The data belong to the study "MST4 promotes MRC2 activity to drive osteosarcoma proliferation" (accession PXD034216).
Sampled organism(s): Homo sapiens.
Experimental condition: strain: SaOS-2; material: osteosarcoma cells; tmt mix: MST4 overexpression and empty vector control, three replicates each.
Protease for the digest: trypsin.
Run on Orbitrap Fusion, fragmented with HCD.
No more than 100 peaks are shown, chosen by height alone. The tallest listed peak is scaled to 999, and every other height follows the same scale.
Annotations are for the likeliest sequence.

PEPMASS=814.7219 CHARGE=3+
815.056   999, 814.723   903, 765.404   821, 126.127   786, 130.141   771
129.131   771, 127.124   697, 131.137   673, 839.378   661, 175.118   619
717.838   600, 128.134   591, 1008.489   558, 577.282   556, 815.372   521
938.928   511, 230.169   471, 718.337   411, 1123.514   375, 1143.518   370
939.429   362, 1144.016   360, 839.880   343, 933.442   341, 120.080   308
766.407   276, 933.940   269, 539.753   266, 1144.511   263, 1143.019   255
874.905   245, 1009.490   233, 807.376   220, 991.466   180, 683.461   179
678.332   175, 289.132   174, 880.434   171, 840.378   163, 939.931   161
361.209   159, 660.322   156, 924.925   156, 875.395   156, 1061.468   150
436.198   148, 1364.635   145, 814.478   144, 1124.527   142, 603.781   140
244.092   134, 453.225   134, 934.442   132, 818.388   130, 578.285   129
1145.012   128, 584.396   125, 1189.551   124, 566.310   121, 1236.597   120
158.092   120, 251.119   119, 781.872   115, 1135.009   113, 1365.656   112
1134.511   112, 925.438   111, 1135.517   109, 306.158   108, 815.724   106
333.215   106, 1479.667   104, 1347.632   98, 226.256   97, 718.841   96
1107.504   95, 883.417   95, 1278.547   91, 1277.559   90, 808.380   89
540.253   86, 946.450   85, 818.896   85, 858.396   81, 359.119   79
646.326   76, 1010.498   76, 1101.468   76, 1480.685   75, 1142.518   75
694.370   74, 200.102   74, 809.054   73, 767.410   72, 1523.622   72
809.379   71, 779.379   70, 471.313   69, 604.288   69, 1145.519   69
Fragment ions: 120.080 is immonium F, 126.127 is reporter, 127.124 is reporter, 128.134 is reporter, 129.131 is reporter, 130.141 is reporter, 131.137 is reporter, 158.092 is y1-NH3, 175.118 is y1, 200.102 is internal AQ, 230.169 is cleaved tag, 244.092 is internal DQ, 289.132 is y2-NH3, 306.158 is y2, 333.215 is a1, 359.119 is internal DQD, 361.209 is b1, 436.198 is y3-NH3, 453.225 is y3, 539.753 is b7 2+, 540.253 is b7 2+ isotope, 566.310 is y4, 577.282 is b3, 578.285 is b3 isotope, 603.781 is b8 2+, 604.288 is b8 2+ isotope, 660.322 is b9 2+, 678.332 is b4, 694.370 is y5, 717.838 is b10 2+, 718.337 is b10 2+ isotope, 718.841 is b10 2+ 2nd isotope, 765.404 is y6, 766.407 is y6 isotope, 767.410 is y6 2nd isotope, 779.379 is a5, 781.872 is b11 2+, 807.376 is b5, 808.380 is b5 isotope, 809.054 is parent-NH3 3+, 809.379 is b5 2nd isotope, 814.723 is parent 3+, 815.056 is parent 3+ isotope, 818.388 is y13 2+, 818.896 is y13 2+ isotope, 839.378 is b12 2+, 839.880 is b12 2+ isotope, 840.378 is b12 2+ 2nd isotope, 874.905 is b13 2+, 880.434 is y7, 924.925 is y15-NH3 2+, 933.442 is y15 2+, 933.940 is y15 2+ isotope, 934.442 is y15 2+ 2nd isotope, 938.928 is b14 2+, 939.429 is b14 2+ isotope, 939.931 is b14 2+ 2nd isotope, 946.450 is b6-NH3, 991.466 is y8-NH3, 1008.489 is y8, 1009.490 is y8 isotope, 1010.498 is y8 2nd isotope, 1061.468 is b7-NH3, 1123.514 is y9, 1124.527 is y9 isotope, 1134.511 is b17 2+, 1135.009 is b17 2+ isotope, 1135.517 is b17 2+ 2nd isotope, 1236.597 is y10, 1347.632 is y11-NH3, 1479.667 is y12
Ranking: {"(tmt)-MTDTERDQIDQDAQIFMR": "99%"}
PTMs: a TMT 6/10/11-plex tag on the N-terminus
Chemical formula: C98[13C]4H165N28[15N]O36S2
Monoisotopic mass: 2441.1518 Da
Error: -3.2 ppm
Explained intensity: 82%
Bonds covered: 16 of 17
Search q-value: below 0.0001
Protein: Syntaxin-18 (STX18, Q9P2W9)
Position in protein: 88-105
Precursor neutral mass: 2441.144 Da